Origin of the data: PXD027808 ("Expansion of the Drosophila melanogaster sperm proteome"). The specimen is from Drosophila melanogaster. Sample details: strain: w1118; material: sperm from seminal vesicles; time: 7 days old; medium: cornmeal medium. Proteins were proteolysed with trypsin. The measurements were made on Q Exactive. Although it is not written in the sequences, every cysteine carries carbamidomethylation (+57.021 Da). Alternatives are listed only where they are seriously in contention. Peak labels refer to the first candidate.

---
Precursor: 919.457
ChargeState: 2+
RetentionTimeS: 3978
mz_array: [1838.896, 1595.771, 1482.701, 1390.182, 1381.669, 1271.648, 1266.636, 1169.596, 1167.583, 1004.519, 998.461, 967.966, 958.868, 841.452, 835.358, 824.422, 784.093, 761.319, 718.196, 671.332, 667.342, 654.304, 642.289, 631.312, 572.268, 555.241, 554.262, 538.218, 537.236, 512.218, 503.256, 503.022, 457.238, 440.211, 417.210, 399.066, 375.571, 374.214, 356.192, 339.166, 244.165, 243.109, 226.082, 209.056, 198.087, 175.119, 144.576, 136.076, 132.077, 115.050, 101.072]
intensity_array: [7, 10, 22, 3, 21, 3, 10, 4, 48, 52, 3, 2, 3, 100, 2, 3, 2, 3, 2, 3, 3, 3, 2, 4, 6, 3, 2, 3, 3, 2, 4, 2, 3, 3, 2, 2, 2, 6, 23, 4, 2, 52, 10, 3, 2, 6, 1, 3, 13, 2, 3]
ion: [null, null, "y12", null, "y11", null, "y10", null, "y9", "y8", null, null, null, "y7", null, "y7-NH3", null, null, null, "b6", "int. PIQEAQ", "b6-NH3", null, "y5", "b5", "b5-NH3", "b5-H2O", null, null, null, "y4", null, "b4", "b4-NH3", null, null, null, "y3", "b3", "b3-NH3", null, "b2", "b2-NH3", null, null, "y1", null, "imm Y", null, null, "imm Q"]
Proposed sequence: NQLTDVYYPIQEAQR (99%)
PTMs: none
Elemental formula: C81H124N22O27
Share of listed intensity explained: 83%
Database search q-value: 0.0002
Neutral mass: 1836.899 Da